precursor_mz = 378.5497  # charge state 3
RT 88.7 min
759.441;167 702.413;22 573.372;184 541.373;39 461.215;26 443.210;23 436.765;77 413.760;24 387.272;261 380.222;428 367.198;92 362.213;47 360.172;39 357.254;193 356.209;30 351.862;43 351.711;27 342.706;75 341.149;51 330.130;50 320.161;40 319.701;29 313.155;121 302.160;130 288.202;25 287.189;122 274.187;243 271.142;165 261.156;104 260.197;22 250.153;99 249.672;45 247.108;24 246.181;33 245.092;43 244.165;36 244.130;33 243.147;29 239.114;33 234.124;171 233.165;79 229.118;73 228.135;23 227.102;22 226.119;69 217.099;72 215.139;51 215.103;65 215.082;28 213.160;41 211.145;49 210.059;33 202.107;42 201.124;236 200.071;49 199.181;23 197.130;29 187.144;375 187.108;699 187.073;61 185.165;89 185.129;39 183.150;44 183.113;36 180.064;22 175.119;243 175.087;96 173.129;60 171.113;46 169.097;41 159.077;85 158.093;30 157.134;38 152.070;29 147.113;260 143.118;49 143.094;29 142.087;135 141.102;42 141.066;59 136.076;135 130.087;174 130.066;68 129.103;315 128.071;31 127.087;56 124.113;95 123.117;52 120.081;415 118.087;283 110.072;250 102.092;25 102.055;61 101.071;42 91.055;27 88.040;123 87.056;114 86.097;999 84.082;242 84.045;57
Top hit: NFLGEK[Carboxymethyl]IVR (prob. 75%)
Identified fragments: 175.12: y1; 274.19: y2; 387.27: y3; 573.37: y4; 287.19: y4²⁺; 702.41: y5; 351.71: y5²⁺; 759.44: y6; 380.22: y6²⁺; 436.77: y7²⁺; 158.09: y1-NH3; 342.71: y5-H2O²⁺; 245.09: b2-NH3; 87.06: a1; 234.12: a2; 84.05: imm E-H2O; 86.10: imm L/I; 102.06: imm E; 120.08: imm F

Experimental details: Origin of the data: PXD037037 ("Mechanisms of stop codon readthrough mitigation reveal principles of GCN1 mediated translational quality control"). The study's record names Caenorhabditis elegans and Homo sapiens. Proteins were proteolysed with trypsin. Fragment spectra were generated by HCD and measured on Q Exactive HF.